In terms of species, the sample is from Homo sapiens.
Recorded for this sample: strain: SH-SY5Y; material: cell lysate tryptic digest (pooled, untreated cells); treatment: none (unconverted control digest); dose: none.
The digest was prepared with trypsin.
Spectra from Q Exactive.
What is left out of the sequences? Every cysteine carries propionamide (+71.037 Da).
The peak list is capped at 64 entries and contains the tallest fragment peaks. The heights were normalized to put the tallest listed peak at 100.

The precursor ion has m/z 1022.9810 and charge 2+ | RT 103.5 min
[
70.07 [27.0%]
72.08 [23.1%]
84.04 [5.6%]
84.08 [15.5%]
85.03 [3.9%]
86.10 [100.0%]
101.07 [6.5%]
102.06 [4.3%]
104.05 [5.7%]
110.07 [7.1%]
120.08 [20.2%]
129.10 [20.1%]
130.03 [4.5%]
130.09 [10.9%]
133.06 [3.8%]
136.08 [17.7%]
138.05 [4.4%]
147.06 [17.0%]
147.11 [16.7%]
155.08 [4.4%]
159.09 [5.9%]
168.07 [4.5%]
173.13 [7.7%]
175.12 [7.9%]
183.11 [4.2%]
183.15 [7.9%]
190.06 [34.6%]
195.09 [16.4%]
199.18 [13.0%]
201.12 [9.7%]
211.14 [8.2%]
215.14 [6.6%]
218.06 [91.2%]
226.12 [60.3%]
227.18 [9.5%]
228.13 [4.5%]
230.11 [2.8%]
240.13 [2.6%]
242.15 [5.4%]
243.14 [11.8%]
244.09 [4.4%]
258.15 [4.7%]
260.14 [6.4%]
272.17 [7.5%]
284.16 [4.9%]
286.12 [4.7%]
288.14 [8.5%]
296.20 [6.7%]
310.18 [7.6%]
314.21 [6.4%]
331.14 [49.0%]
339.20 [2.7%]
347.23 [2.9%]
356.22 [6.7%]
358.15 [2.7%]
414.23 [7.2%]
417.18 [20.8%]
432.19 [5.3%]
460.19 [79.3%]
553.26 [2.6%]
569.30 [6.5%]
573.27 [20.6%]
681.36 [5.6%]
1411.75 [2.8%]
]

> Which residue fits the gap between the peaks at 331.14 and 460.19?
Measured gap 129.05 versus residue mass 129.04: a match to glutamate (E).

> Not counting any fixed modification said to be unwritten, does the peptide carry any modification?
Yes, it carries carbamylation on the N-terminus.

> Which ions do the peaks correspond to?
immonium E-H2O (84.04) | immonium K-NH3 (84.08) | immonium L/I (86.10) | immonium E (102.06) | immonium F (120.08) | y1-H2O (129.10) | y1-NH3 (130.09) | immonium Y (136.08) | y1 (147.11) | a1 (190.06) | int. LE-CO (215.14) | b1 (218.06) | int. KE-H2O (240.13) | int. LE (243.14) | int. EN (244.09) | int. KE (258.15) | y2 (310.18) | b2 (331.14) | int. LEL (356.22) | a3 (432.19) | b3 (460.19) | y4 (553.26) | b4 (573.27) | y5 (681.36)

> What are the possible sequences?
[+43.0058]-CLELFSELAEDKENYK
Chance of being right: 90%

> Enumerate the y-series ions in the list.
y1, y2, y4 and y5.

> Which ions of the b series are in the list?
b1, b2, b3 and b4.